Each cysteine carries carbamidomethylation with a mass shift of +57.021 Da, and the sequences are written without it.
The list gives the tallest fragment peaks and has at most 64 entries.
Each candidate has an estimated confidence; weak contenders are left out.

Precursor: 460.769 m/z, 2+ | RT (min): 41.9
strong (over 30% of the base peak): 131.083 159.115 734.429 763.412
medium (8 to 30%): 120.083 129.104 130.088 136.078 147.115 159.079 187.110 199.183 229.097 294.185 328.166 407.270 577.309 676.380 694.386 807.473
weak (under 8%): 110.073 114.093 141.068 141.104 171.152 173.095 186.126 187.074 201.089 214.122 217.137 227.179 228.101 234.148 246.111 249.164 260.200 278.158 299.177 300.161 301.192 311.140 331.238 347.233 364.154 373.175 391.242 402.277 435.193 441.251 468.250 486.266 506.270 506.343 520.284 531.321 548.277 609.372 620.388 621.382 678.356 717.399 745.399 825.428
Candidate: SVNNVLFK
How sure: confident
Other candidates: none in contention
Molecular formula: C42H69N11O12
Theoretical neutral mass: 919.5127 Da
Neutral mass: 919.523 Da
Order not shown by the fragments: S1-V2
Fragment matches: 120.083 -> imm F | 129.104 -> y1-H2O | 130.088 -> y1-NH3 | 147.115 -> y1 | 159.115 -> a2 | 187.110 -> b2 | 294.185 -> y2 | 328.166 -> internal VNN | 407.270 -> y3 | 441.251 -> internal NNVL | 506.343 -> y4 | 620.388 -> y5 | 717.399 -> y6-NH3 | 734.429 -> y6
Looks chimeric with: SASVADLMK [z=2] - 159.079 -> b2 | 246.111 -> b3 | 278.158 -> y2 | 391.242 -> y3 | 506.270 -> y4 | 577.309 -> y5 | 676.380 -> y6 | 763.412 -> y7

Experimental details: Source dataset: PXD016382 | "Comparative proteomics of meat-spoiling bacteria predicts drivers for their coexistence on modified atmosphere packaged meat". Sample conditions: material: bacterial cells; medium: meat simulation medium; time: exponential growth phase. Peptides were generated by digestion with trypsin. Spectra were acquired by HCD fragmentation; the instrument was Q Exactive HF-X.